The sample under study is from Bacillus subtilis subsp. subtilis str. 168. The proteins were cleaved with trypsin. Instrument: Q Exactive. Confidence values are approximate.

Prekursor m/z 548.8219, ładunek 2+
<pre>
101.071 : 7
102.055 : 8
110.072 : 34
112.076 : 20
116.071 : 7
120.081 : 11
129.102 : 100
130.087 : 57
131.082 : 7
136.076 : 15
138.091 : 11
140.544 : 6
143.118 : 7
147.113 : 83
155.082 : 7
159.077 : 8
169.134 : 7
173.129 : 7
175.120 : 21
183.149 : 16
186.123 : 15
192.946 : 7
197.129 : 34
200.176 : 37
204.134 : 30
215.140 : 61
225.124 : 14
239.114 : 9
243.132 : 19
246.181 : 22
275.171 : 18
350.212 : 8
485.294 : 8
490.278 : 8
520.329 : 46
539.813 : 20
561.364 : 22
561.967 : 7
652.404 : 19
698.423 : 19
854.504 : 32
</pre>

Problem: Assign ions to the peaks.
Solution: 147.113 = y1 | 246.181 = y2 | 561.364 = y5 | 698.423 = y6 | 854.504 = y8 | 243.132 = b2 | 129.102 = y1-H2O | 130.087 = y1-NH3 | 225.124 = b2-H2O | 102.055 = a1 | 215.140 = a2 | 539.813 = p-H2O^2+ | 239.114 = internal-HT | 110.072 = H immonium

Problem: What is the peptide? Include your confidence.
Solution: ELGVHTITVK 0.99

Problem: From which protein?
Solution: Ktr system potassium uptake protein C (ktrC, P39760), residues 90 to 99.

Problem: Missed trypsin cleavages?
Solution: None present.

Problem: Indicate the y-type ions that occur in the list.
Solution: y1, y2, y5, y6 and y8.